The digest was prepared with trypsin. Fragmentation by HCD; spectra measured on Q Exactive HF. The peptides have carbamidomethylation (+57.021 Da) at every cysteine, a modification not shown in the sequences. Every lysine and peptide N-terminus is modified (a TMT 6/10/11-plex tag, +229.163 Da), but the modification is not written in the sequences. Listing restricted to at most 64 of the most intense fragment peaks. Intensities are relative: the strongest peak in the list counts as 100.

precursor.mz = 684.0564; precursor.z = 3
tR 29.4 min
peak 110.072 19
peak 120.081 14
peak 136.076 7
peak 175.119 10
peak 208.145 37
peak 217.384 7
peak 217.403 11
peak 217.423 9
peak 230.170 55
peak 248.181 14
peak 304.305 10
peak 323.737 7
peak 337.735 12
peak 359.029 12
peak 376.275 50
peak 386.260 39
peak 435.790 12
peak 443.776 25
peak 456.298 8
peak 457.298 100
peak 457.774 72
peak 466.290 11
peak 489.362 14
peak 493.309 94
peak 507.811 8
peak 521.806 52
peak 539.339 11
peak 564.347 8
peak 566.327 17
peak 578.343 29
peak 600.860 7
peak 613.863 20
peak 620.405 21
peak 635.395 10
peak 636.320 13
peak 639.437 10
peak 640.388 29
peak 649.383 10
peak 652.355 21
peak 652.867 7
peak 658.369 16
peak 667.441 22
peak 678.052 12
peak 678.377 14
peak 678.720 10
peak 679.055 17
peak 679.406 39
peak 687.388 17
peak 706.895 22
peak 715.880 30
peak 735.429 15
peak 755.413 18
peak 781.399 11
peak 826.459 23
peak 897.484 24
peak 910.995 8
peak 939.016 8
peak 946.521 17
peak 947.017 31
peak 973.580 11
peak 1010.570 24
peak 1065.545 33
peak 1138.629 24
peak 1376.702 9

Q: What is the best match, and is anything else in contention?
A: SKPVDGGTDDMIK
Est. probability: 99%
Alternative assignments: none

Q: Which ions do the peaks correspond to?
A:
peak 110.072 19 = unknown
peak 120.081 14 = unknown
peak 136.076 7 = unknown
peak 175.119 10 = unknown
peak 208.145 37 = unknown
peak 217.384 7 = unknown
peak 217.403 11 = unknown
peak 217.423 9 = unknown
peak 230.170 55 = whole tag
peak 248.181 14 = unknown
peak 304.305 10 = unknown
peak 323.737 7 = unknown
peak 337.735 12 = b2++
peak 359.029 12 = unknown
peak 376.275 50 = y1+
peak 386.260 39 = b3++
peak 435.790 12 = b4++
peak 443.776 25 = unknown
peak 456.298 8 = unknown
peak 457.298 100 = unknown
peak 457.774 72 = unknown
peak 466.290 11 = unknown
peak 489.362 14 = y2+
peak 493.309 94 = b5++
peak 507.811 8 = unknown
peak 521.806 52 = unknown
peak 539.339 11 = unknown
peak 564.347 8 = unknown
peak 566.327 17 = unknown
peak 578.343 29 = unknown
peak 600.860 7 = b8++
peak 613.863 20 = unknown
peak 620.405 21 = y3+
peak 635.395 10 = unknown
peak 636.320 13 = unknown
peak 639.437 10 = unknown
peak 640.388 29 = unknown
peak 649.383 10 = unknown
peak 652.355 21 = unknown
peak 652.867 7 = unknown
peak 658.369 16 = b9++
peak 667.441 22 = unknown
peak 678.052 12 = precursor-H2O+++
peak 678.377 14 = precursor-NH3+++
peak 678.720 10 = unknown
peak 679.055 17 = unknown
peak 679.406 39 = unknown
peak 687.388 17 = unknown
peak 706.895 22 = unknown
peak 715.880 30 = b10++
peak 735.429 15 = y4+
peak 755.413 18 = unknown
peak 781.399 11 = b11++
peak 826.459 23 = unknown
peak 897.484 24 = unknown
peak 910.995 8 = unknown
peak 939.016 8 = unknown
peak 946.521 17 = unknown
peak 947.017 31 = unknown
peak 973.580 11 = unknown
peak 1010.570 24 = unknown
peak 1065.545 33 = y8+
peak 1138.629 24 = unknown
peak 1376.702 9 = y11+

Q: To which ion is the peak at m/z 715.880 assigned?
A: The m/z 715.880 peak is b10++, meaning the first 10 residues (SKPVDGGTDD), charge 2+.